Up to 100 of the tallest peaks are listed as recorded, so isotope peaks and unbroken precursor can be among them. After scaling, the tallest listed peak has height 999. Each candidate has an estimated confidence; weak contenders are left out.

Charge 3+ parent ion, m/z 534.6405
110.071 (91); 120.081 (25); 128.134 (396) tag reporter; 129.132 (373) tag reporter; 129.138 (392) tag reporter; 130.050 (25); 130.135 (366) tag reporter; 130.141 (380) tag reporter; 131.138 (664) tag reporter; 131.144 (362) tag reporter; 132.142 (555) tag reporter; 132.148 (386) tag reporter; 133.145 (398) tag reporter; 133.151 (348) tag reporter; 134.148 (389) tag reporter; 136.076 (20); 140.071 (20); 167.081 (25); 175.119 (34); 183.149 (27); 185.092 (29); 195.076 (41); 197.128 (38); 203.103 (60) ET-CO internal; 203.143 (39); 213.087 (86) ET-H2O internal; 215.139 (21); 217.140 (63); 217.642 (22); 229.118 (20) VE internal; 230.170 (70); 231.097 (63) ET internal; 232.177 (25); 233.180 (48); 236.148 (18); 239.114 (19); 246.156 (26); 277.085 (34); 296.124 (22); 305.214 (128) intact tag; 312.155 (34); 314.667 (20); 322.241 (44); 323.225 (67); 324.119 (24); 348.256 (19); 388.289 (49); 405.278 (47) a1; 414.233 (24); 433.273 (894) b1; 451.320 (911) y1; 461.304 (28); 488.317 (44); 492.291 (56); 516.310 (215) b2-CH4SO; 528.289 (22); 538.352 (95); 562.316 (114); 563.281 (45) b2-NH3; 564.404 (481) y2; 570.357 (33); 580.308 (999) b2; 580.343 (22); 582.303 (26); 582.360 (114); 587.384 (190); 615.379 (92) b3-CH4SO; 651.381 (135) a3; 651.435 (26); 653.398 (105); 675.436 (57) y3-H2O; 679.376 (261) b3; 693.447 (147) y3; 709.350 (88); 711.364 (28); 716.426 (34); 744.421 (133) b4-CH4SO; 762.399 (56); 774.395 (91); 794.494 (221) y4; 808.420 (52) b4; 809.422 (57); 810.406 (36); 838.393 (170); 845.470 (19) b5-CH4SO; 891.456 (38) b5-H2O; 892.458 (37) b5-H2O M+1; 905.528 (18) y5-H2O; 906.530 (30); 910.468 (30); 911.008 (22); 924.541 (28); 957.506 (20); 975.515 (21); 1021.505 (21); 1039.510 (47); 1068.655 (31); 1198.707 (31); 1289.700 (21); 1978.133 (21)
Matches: {"[+304.2071]-QM[+15.9949]VETELK[+304.2071]": 0.99}
Mods: a TMTpro tag on the N-terminus, oxidation on M2 and a TMTpro tag on K8 | Precursor error: +0.3 ppm | Intensity explained: 78% | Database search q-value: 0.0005 | Measured neutral mass: 1600.900 Da | Residues whose order the peaks leave open: none

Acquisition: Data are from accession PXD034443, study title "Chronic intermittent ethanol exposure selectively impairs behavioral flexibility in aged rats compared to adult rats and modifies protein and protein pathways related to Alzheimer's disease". Material from Rattus norvegicus was analysed. Digestion of the proteins employed trypsin. The peptides were measured on Q Exactive HF.